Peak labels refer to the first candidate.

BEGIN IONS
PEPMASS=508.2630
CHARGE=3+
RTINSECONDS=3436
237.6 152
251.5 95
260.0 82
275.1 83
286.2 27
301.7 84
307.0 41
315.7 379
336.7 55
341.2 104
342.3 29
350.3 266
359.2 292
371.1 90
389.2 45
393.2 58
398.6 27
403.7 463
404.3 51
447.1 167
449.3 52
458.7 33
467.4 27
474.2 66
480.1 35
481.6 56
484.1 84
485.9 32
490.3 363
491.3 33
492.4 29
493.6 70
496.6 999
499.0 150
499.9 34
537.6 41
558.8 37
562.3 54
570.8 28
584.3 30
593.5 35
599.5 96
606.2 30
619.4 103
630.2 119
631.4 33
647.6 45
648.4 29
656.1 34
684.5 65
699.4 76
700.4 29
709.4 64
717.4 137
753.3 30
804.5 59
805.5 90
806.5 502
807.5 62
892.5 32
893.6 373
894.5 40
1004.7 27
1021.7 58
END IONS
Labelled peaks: {"251.5": "b4^2", "275.1": "b2", "286.2": "y2", "315.7": "b5^2", "350.3": "b6-H2O^2", "359.2": "b6^2", "371.1": "b3-H2O", "389.2": "b3", "403.7": "y6^2", "447.1": "y7^2", "449.3": "y3", "562.3": "y4", "619.4": "b10^2", "630.2": "b5", "631.4": "b5 13C", "699.4": "b6-H2O", "700.4": "b6-H2O 13C", "709.4": "y5", "717.4": "b6", "806.5": "y6", "807.5": "y6 13C", "893.6": "y7", "894.5": "y7 13C", "1021.7": "y8"}
Assignment: HHNIQSPFLYMK(+8) - 99%
Modifications: a heavy SILAC label on K12; Molecular formula: C64[13C]6H103N17[15N]2O17S; Calculated monoisotopic mass: 1521.7642 Da; Precursor error: +1.9 ppm; Source protein: Uncharacterized protein (NWMN_0685, A0A0H3K7J3); Residues: 64-75; Taxon: Staphylococcus aureus; Precursor neutral mass: 1521.767 Da

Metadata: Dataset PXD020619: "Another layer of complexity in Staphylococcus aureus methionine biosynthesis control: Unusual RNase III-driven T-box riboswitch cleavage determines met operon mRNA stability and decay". The sample comes from Staphylococcus aureus subsp. aureus str. Newman. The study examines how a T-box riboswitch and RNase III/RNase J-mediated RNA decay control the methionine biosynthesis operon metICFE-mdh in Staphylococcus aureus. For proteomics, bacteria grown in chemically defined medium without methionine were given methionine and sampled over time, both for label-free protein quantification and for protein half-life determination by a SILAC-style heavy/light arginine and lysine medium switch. Enzyme: trypsin. The peptide ions were fragmented by CID. Expect fragment mass errors of up to 0.5 m/z.